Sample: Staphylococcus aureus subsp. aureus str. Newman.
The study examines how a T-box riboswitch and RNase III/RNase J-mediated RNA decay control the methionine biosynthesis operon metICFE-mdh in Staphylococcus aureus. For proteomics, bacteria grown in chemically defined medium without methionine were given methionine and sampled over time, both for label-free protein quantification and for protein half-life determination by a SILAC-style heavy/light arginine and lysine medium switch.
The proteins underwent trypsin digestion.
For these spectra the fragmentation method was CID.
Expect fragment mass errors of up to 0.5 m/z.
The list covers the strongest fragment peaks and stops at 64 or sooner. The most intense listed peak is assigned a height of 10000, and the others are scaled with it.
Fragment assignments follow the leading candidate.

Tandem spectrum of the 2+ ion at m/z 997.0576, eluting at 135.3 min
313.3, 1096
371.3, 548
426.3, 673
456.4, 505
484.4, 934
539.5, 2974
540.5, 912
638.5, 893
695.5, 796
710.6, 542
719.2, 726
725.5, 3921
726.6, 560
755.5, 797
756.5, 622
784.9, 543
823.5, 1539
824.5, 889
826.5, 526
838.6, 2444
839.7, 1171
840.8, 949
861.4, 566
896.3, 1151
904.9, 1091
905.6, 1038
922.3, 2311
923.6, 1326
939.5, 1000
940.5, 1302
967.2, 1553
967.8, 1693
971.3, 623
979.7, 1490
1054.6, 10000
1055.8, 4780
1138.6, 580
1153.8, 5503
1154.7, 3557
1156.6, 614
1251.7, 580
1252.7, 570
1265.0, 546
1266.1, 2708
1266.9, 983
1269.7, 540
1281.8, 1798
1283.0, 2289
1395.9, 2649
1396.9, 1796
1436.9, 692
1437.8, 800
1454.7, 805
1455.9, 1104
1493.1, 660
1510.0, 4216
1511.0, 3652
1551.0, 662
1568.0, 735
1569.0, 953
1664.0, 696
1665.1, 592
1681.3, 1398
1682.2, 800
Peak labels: y3 313.3; b4 371.3; y4 426.3; a5 456.4; b5 484.4; y5 539.5; y5 13C 540.5; y6 638.5; b7-NH3 695.5; y7 725.5; y7 13C 726.6; y14++ 755.5; b8-NH3 823.5; b8-NH3 13C 824.5; y8 838.6; y8 13C 839.7; y17-H2O++ 896.3; b9 939.5; y9 967.8; y10 1054.6; y10 13C 1055.8; b11-NH3 1138.6; y11 1153.8; y11 13C 1154.7; b12-NH3 1251.7; b12-NH3 13C 1252.7; y12 1281.8; y13 1395.9; y13 13C 1396.9; b14-H2O 1436.9; b14-NH3 1437.8; b14 1454.7; y14 1510.0; y14 13C 1511.0; b15 1568.0; b16-NH3 1664.0; b16-NH3 13C 1665.1
Rank 1: AIADINNQVSELSVLIASK(+8), 0.99
Molecular formula: C80[13C]6H149N21[15N]2O30 | Precursor mass error: +1.2 ppm | Intensity explained: 71% | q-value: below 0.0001 | Protein's organism: Staphylococcus aureus | Measured neutral mass: 1992.101 Da